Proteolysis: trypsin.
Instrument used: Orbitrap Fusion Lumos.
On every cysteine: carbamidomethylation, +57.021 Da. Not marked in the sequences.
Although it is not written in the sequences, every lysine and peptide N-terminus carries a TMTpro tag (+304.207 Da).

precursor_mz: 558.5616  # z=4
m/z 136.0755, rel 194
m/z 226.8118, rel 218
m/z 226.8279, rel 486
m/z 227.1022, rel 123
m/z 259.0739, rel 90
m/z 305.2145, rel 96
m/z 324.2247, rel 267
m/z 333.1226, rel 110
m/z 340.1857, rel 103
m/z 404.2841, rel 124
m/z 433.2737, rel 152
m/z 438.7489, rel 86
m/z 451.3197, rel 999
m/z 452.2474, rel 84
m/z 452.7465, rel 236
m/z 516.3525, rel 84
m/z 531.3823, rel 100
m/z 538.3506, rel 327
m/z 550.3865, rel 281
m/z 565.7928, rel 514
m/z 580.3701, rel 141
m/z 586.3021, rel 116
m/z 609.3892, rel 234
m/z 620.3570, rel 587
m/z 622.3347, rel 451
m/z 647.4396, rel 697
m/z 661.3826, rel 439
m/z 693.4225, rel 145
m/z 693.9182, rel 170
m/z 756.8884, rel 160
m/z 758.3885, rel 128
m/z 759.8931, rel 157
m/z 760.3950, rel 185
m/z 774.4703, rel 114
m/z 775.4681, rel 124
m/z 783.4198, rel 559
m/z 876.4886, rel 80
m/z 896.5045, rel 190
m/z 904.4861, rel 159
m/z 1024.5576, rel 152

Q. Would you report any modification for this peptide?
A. Yes, report oxidation on M7.

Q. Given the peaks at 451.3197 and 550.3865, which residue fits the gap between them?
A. Gap of 99.0668 observed, consistent with residue mass 99.0684 for valine (V).

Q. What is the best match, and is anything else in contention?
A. VTDYLQM(ox)GQEVPVK (near certain)

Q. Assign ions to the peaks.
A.
451.32: y1
647.44: y3
620.36: b3
783.42: b4
550.39: y2
324.22: y3 2+
136.08: imm. Y
896.50: b5
1024.56: b6
404.28: b1
333.12: internal QM(ox)G
305.21: cleaved tag

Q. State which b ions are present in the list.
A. b1, b3, b4, b5 and b6.

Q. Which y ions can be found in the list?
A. y1, y2 and y3.

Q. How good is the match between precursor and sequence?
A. That is an error of +0.4 ppm, since the calculated m/z is 558.5614.